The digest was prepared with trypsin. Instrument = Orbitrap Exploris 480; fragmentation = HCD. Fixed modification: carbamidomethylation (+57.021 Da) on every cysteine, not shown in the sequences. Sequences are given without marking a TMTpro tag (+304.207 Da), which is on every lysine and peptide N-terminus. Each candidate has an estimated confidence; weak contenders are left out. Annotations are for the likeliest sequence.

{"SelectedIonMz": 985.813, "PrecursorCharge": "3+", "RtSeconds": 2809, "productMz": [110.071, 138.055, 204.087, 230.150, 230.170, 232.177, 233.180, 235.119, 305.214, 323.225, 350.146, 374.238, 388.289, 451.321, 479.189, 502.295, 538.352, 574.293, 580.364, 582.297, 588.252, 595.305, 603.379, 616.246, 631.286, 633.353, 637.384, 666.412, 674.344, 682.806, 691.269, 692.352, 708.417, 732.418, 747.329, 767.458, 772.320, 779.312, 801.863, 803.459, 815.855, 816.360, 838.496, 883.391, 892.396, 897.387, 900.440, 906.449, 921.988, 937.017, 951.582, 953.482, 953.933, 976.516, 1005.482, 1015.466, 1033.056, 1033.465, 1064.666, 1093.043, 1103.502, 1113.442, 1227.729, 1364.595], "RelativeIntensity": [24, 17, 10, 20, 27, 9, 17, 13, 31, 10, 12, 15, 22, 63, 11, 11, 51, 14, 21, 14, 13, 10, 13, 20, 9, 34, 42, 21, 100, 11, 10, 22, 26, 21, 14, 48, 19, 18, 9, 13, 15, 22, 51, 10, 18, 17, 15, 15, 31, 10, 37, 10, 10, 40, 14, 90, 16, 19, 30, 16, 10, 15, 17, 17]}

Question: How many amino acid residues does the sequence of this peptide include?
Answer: The peptide is 20 residues long.

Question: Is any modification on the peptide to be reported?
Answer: Yes - phosphorylation on S1.

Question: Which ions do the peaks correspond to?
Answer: 110.07 H immonium; 235.12 internal PH; 305.21 cleaved tag; 350.15 internal DPH; 451.32 y1; 479.19 internal EDPH; 502.30 b2-H3PO4; 538.35 y2; 616.25 internal PHDEH; 666.41 y3; 674.34 b4-H3PO4; 682.81 b10-H3PO4 2+; 691.27 internal PEDPHD; 747.33 b11-H3PO4 2+; 767.46 y4; 772.32 b4; 779.31 internal PHDEHY; 815.86 b12-H3PO4 2+; 816.36 b12-H3PO4 2+ isotope; 838.50 y5; 897.39 b13-H3PO4 2+; 900.44 b6-H3PO4; 921.99 y13 2+; 951.58 y6; 953.93 b14-H3PO4 2+; 1015.47 b7-H3PO4; 1064.67 y7; 1113.44 b7; 1227.73 y8; 1364.60 b10-H3PO4

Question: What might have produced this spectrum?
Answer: S(ph)QGDPEDPHDEHYLLATQSK (prob. 90%)

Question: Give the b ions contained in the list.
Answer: b4 and b7.

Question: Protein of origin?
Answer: Actin-related protein 8 (ACTR8, Q9H981), residues 412 to 431.